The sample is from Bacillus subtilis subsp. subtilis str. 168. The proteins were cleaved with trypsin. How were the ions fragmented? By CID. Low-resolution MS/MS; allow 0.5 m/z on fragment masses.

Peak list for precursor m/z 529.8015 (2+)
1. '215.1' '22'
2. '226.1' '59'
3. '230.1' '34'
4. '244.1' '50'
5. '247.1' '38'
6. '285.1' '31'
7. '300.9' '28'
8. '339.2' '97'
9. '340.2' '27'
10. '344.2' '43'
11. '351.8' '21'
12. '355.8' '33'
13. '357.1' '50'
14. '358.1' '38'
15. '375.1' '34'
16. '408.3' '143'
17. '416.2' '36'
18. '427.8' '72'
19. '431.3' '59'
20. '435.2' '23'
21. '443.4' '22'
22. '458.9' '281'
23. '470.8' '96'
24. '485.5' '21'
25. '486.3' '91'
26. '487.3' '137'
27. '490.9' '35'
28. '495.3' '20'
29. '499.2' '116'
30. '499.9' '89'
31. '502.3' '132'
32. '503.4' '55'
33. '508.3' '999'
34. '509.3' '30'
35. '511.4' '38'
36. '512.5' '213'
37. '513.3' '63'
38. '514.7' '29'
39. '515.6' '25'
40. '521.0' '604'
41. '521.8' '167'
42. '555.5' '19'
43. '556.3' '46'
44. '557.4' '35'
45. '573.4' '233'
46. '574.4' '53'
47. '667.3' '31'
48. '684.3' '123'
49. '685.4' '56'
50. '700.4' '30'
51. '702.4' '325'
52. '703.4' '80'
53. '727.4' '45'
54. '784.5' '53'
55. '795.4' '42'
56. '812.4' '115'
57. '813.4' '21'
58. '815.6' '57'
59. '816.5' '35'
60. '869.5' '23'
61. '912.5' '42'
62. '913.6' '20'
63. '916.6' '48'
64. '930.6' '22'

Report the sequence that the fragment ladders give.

A neutral mass of 1057.588 Da follows from the precursor at m/z 529.8015 with charge 2+.

From the C-terminus, the y series, with water plus one proton (19.018) as its origin:
y 431.3: +412.3 = an unassigned stretch
y 502.3: +71.0 = A
y 573.4: +71.1 = A
y 702.4: +129.0 = E
y 815.6: +113.2 = L/I
y 916.6: +101.0 = T
From the last y ion up to MH+: 142.0 = perhaps A + A

b ladder, starting at 1.007 for a proton, read from the N-terminus:
b2 244.1: +243.1 = tentatively D + K/Q, or E + N, or G + W, or R + S, order unknown
b4 486.3: +242.2 = tentatively E + L/I, or K/Q + N, order unknown
b5 557.4: +71.1 = A
b7 784.5: +227.1 = tentatively A + R, or K/Q + V, or L/I + N, order unknown
b8 912.5: +128.0 = K/Q
MH+ minus water minus the last b ion: 128.1 = K/Q

Across the two ladders, b 784.5 to the complement of y 431.3: 156.2 = R

So far the sequence reads <142.0>TLEAAR(K/Q)(K/Q), with masses in place of the unread parts. L is written for L/I.

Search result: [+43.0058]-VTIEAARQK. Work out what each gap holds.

[+43.0058]-V accounts for the 142.0 gap (calc. 142.074).
Whole peptide: calculated 1057.588 Da, measured 1057.588.

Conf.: 85%
Fragment matches:
* 521.0 = p-H2O^2
* 702.4 = y6
* 458.9 = y8^2
* 573.4 = y5
* 408.3 = y7^2
* 502.3 = y4
* 339.2 = b3-H2O
* 486.3 = b4
* 703.4 = y6 13C
* 431.3 = y3
* 226.1 = b2-H2O
* 815.6 = y7
* 503.4 = y4 13C
* 784.5 = b7
* 574.4 = y5 13C
* 244.1 = b2
* 916.6 = y8
* 912.5 = b8
* 816.5 = y7 13C
* 557.4 = b5
* 913.6 = b8 13C